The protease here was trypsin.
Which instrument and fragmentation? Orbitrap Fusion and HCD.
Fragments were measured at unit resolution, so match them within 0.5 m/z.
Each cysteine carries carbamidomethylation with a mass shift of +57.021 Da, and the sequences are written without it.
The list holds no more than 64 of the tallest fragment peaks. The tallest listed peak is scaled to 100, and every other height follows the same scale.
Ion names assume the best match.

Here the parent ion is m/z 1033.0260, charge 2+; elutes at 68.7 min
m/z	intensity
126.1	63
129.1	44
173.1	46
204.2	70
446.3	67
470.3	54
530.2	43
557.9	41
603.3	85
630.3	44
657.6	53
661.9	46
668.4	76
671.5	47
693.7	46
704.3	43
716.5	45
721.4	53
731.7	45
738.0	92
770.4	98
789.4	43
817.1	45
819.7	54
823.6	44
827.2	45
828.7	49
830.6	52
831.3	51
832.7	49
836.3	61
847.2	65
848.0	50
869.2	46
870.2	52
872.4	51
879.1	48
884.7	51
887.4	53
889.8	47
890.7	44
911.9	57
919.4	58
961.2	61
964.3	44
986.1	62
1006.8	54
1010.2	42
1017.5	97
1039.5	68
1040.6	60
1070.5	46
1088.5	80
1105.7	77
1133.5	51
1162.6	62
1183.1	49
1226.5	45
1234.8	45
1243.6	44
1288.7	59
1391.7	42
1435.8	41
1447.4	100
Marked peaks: 446.3 -> y4, 630.3 -> b7, 1017.5 -> y11, 1088.5 -> y12, 1105.7 -> b12, 1162.6 -> b13, 1288.7 -> y14, 1435.8 -> y15
Candidates:
1) AIAESSAFSIAGGGDTLAAIDK | 0.90
Molecular formula: C89H145N23O33